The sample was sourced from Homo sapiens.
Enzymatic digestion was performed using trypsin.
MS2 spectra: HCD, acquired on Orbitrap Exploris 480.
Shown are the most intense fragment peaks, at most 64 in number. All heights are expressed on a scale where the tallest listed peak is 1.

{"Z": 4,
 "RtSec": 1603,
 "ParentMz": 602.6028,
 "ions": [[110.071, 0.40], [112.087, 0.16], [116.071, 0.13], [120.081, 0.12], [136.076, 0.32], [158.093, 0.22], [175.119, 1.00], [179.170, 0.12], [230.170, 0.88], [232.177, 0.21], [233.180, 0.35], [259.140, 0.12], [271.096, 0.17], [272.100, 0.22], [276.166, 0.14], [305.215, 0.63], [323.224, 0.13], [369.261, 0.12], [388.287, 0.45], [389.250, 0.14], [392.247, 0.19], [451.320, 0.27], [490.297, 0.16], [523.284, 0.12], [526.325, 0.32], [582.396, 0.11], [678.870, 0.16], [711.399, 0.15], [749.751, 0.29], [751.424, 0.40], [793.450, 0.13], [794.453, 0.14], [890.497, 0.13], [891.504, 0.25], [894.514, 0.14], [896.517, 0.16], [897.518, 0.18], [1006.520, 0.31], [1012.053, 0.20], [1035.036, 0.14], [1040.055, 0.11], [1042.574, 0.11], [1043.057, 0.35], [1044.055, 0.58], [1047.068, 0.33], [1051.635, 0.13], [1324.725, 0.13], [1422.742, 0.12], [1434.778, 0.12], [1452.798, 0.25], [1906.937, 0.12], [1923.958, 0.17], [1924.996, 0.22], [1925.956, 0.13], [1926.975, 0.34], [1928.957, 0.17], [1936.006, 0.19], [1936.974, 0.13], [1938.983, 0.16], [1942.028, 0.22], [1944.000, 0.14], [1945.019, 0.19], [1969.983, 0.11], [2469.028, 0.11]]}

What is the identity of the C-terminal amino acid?
Arginine, symbol R.

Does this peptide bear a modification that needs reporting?
The answer is yes: a TMTpro tag on the N-terminus, a TMTpro tag on K3 and a TMTpro tag on K10.

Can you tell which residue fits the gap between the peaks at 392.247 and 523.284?
The gap comes to 131.037. The residue that fits is methionine (M), residue mass 131.040.

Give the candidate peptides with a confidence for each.
  (+304.21)-SMK(+304.21)GAGTDEK(+304.21)TLTR - very strong, 99%

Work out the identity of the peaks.
175.119,y1
276.166,y2
389.250,y3
490.297,y4
1051.635,y6
526.325,y6^2
1324.725,y9
1452.798,y11
392.247,b1
523.284,b2
678.870,b8^2
711.399,b12^3
158.093,y1-NH3
259.140,y2-NH3
1434.778,y11-H2O
112.087,immonium R-NH3
305.215,tag ion

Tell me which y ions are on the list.
y1, y2, y3, y4, y6, y9 and y11.

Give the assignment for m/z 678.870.
That peak, m/z 678.870, is b8^2: the first 8 residues (SMKGAGTD), charge 2+.

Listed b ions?
b1, b2, b8 and b12.